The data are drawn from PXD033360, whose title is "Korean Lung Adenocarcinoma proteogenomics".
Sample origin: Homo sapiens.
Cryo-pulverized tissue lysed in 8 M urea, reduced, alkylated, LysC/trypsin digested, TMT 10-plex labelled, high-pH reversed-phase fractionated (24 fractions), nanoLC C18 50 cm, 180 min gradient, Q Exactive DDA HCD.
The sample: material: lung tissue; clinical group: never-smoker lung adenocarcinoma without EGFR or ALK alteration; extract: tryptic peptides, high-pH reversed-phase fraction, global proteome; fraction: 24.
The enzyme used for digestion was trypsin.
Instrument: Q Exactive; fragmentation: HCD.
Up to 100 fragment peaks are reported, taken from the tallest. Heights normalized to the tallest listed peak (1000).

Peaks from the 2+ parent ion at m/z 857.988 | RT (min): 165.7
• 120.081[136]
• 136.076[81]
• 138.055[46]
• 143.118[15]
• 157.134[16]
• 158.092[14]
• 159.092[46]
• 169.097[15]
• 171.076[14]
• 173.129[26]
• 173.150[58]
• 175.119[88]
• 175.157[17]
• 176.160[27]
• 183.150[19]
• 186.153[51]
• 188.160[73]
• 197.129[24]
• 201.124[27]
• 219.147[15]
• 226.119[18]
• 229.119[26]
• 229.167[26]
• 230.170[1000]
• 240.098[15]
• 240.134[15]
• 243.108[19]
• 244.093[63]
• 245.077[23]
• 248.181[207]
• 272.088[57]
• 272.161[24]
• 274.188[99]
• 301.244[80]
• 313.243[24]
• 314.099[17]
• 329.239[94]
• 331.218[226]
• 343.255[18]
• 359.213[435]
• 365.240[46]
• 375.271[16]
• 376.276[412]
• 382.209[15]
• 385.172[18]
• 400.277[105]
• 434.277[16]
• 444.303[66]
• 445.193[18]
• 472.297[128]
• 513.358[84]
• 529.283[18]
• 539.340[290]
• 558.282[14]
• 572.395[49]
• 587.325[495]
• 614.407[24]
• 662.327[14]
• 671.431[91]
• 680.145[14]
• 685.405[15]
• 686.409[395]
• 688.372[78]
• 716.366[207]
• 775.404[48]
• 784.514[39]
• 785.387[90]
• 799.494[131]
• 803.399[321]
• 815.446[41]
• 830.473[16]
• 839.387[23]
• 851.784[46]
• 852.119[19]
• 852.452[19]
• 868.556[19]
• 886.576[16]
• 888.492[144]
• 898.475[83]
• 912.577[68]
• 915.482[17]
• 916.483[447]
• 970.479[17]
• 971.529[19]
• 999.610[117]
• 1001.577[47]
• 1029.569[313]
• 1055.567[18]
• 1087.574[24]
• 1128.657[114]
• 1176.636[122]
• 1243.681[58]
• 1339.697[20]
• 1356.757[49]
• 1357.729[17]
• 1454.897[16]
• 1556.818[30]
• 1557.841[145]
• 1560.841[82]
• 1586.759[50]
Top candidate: (tmt)-EIDESLIFYK(tmt) (confident)
Share of listed intensity explained: 71%; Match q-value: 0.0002; Order taken from the database: none
Assigned peaks: 376.276 (y_1) | 539.340 (y_2) | 686.409 (y_3) | 799.494 (y_4) | 912.577 (y_5) | 999.610 (y_6) | 1128.657 (y_7) | 1243.681 (y_8) | 1356.757 (y_9) | 359.213 (b_1) | 472.297 (b_2) | 587.325 (b_3) | 716.366 (b_4) | 803.399 (b_5) | 916.483 (b_6) | 1029.569 (b_7) | 1176.636 (b_8) | 1339.697 (b_9) | 785.387 (b_5-H2O) | 898.475 (b_6-H2O) | 331.218 (a_1) | 444.303 (a_2) | 688.372 (a_4) | 775.404 (a_5) | 888.492 (a_6) | 1001.577 (a_7) | 173.129 (int. SL-CO) | 201.124 (int. SL) | 229.119 (int. ID) | 245.077 (int. DE) | 445.193 (int. IDES) | 120.081 (immonium F) | 136.076 (immonium Y) | 230.170 (intact tag)